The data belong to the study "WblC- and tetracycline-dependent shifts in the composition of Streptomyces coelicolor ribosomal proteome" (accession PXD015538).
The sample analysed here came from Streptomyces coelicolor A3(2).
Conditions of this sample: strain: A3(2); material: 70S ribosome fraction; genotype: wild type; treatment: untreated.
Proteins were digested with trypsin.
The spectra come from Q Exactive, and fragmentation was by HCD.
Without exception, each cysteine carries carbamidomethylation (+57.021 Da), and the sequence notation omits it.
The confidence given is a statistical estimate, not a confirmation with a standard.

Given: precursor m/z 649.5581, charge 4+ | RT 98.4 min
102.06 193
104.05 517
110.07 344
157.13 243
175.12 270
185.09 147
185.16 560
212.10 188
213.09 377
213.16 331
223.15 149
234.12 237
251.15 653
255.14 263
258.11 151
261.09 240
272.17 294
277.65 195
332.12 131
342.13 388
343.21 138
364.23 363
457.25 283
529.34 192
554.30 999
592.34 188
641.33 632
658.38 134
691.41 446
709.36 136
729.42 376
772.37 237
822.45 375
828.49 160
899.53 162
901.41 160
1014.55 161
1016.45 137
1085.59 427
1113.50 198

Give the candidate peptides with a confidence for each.
1. LHILDVMMEAIDTPDEMSPNAPR - very high, 99%

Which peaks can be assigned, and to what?
102.06 [immonium E], 104.05 [immonium M], 110.07 [immonium H], 175.12 [y1], 185.09 [SP internal], 212.10 [PN internal], 213.09 [PD internal], 223.15 [a2], 251.15 [b2], 255.14 [y2-NH3], 261.09 [ME internal], 272.17 [y2], 277.65 [y5²⁺], 332.12 [MEA internal], 342.13 [PDE internal], 343.21 [y3], 364.23 [b3], 457.25 [y4], 554.30 [y5], 592.34 [b5], 641.33 [y6], 691.41 [b6], 772.37 [y7], 822.45 [b7], 901.41 [y8], 1016.45 [y9], 1113.50 [y10]
Probably mixed in: VIADAVAEGLIAR (2+), giving 213.16 [b2], 529.34 [y5], 658.38 [y6], 729.42 [y7], 828.49 [y8], 899.53 [y9], 1014.55 [y10], 1085.59 [y11]